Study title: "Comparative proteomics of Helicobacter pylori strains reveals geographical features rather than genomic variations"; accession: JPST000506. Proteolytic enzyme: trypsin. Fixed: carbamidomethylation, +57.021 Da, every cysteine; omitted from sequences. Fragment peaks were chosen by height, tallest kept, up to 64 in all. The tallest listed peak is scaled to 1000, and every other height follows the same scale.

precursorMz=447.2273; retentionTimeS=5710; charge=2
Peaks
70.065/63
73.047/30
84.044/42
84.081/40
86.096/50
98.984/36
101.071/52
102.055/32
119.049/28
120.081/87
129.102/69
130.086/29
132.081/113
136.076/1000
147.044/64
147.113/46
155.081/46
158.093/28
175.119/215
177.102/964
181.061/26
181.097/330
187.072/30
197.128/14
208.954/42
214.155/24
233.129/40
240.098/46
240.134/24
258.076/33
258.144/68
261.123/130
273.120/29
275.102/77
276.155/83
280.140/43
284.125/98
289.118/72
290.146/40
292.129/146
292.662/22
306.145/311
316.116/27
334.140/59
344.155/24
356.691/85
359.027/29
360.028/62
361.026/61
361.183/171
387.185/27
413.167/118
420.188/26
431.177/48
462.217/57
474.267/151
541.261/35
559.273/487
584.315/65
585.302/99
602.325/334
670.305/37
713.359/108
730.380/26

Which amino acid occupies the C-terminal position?
Arginine, i.e. R.

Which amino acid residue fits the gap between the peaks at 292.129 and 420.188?
gap=128.059; residue=glutamine (Q); residue mass=128.059

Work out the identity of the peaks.
136.076 = immonium Y, 602.325 = y5, 175.119 = y1, 361.183 = y3, 474.267 = y4, 292.129 = b2, 713.359 = y6-NH3, 585.302 = y5-NH3, 356.691 = y6-H2O(2+), 275.102 = b2-NH3, 584.315 = y5-H2O, 101.071 = immonium Q, 86.096 = immonium L/I, 84.044 = immonium Q-NH3, 290.146 = y2, 273.120 = y2-NH3, 158.093 = y1-NH3, 730.380 = y6, 420.188 = b3, 344.155 = y3-NH3, 292.662 = y5-H2O(2+)

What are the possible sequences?
YQQIADR
Reliability: confident, 99%

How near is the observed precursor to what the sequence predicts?
Expected m/z 447.2274; deviation -0.3 ppm.